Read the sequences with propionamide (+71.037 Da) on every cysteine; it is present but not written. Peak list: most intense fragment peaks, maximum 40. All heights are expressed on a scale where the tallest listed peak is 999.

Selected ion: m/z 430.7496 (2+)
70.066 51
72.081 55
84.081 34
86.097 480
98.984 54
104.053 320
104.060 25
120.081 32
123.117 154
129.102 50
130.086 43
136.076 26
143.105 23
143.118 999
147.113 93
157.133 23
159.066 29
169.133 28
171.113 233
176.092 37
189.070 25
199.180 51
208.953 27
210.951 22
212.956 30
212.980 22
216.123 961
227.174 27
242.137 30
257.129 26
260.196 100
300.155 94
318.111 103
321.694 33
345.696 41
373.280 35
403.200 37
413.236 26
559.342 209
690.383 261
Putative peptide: GLMGEIIK
How sure: 0.99
Other possibilities: -
Modifications: none; Molecular formula: C38H69N9O11S; Mass error: +1.1 ppm; Cleavages seen: 5 of 7; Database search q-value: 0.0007; Order not shown by the fragments: G1-L2, G4-E5
Assignments: 84.08 [immonium K-17]; 86.10 [immonium L/I]; 104.05 [immonium M]; 129.10 [y1-18]; 130.09 [y1-17]; 143.12 [a2]; 147.11 [y1]; 171.11 [b2]; 189.07 [int(MG)]; 199.18 [int(II-28)]; 227.17 [int(II)]; 260.20 [y2]; 300.16 [int(GEI)]; 318.11 [int(MGE)]; 345.70 [y6^2+]; 373.28 [y3]; 413.24 [int(GEII)]; 559.34 [y5]; 690.38 [y6]

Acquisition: Sample: Bos taurus. The digest was prepared with trypsin. Analysis was carried out on Q Exactive HF.